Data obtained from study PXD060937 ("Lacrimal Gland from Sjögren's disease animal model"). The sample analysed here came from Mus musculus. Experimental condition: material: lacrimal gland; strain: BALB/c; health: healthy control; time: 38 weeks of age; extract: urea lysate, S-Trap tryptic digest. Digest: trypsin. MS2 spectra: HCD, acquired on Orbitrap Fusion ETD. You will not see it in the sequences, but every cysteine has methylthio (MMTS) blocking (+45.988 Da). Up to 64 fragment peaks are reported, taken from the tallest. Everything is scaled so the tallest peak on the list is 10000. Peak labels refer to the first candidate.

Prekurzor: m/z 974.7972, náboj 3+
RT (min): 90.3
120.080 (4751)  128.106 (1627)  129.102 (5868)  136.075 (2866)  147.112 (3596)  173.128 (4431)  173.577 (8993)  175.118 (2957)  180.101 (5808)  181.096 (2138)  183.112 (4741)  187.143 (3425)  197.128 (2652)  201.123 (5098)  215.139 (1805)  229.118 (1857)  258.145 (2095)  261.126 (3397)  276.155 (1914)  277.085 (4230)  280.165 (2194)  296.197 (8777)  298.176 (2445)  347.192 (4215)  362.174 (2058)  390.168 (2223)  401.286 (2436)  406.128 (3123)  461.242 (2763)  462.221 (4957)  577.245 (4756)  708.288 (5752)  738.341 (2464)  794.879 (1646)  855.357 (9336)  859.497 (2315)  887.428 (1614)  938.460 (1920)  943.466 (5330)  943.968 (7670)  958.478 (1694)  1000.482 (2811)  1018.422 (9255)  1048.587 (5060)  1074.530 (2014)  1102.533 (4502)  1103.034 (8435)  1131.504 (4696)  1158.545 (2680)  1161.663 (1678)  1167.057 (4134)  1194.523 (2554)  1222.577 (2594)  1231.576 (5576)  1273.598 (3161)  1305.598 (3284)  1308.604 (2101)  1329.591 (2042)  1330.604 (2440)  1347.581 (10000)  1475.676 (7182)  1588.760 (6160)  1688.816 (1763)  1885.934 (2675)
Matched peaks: 1347.58: y11; 855.36: y7; 1018.42: y8; 296.20: b3-H2O; 1103.03: y19²⁺+i; 943.97: y16²⁺+i; 1475.68: y12; 1588.76: y13; 129.10: y1-H2O; 708.29: y6; 1231.58: y21²⁺; 943.47: y16²⁺; 201.12: b2; 462.22: y4; 577.25: y5; 120.08: imm F; 183.11: b2-H2O; 1131.50: y9; 1102.53: y19²⁺; 173.13: a2; 277.09: internal M[+15.9949]E; 347.19: y3; 1167.06: y20²⁺; 147.11: y1; 187.14: internal TL-CO; 261.13: internal LM[+15.9949]; 406.13: internal M[+15.9949]EE; 136.08: imm Y; 1000.48: y17²⁺; 461.24: b4; 1158.55: y20-NH3²⁺; 1885.93: y16; 197.13: internal TL-H2O; 1222.58: b21-NH3²⁺; 738.34: y12²⁺; 298.18: internal PTV; 390.17: internal LM[+15.9949]E; 280.17: internal PTV-H2O; 258.15: y2-H2O; 362.17: internal TLM[+15.9949]; 276.16: y2; 215.14: internal TL; 794.88: y13²⁺
Match: VTLM[+15.9949]EEGFNPTVIKDTLYFMDDAEK
ID confidence: confident, 99%
Next best: nothing close
Calculated monoisotopic mass: 2921.3715 Da; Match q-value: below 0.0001; Protein match: Long-chain fatty acid transport protein 2 (Slc27a2, O35488); Location: 576-600; Organism: Mus musculus; Measured neutral mass: 2921.370 Da; Residues the ladder does not order: V1-T2, L3-M4, G7-F8, P10-V12, D15-T16